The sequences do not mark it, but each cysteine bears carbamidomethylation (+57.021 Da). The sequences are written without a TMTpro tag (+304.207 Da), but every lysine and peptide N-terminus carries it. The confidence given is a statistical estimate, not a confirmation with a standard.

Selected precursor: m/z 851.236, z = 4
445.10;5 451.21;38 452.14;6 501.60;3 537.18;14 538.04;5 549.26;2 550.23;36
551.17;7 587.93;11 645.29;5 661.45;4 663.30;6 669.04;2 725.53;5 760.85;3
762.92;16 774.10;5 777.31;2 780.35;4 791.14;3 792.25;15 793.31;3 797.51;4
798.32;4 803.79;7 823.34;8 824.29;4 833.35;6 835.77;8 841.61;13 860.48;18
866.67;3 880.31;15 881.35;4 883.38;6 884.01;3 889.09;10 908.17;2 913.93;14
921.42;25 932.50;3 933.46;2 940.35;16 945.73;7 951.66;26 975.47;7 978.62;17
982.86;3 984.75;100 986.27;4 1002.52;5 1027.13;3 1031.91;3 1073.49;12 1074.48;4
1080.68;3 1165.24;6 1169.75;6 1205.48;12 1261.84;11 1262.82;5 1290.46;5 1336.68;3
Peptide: GPSVFPLAPSSKSTSGGTAALGCLVK - firm
Modified residues: only the fixed ones | Chemical formula: C133[13C]21H256N32[15N]6O44S | Bond coverage: 11 of 25 | Order not fixed by the main ion series: G1-F5, P6-L7, P9-K12, T14-A20
Assigned peaks: 451.21 [y1], 452.14 [y1 13C], 537.18 [b8 2+], 550.23 [y2], 551.17 [y2 13C], 663.30 [y3], 792.25 [b5], 793.31 [b5 13C], 823.34 [y4], 824.29 [y4 13C], 880.31 [y5], 881.35 [y5 13C], 889.09 [b12 2+], 932.50 [b13 2+], 975.47 [y6-H2O], 1002.52 [b7], 1073.49 [b8], 1165.24 [y18 2+], 1205.48 [b20 2+], 1261.84 [b21 2+]

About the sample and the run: The origin of the sample is Homo sapiens. Proteins were proteolysed with trypsin. Acquisition: CID on Orbitrap Fusion Lumos. Fragment m/z values are accurate only to about 0.5.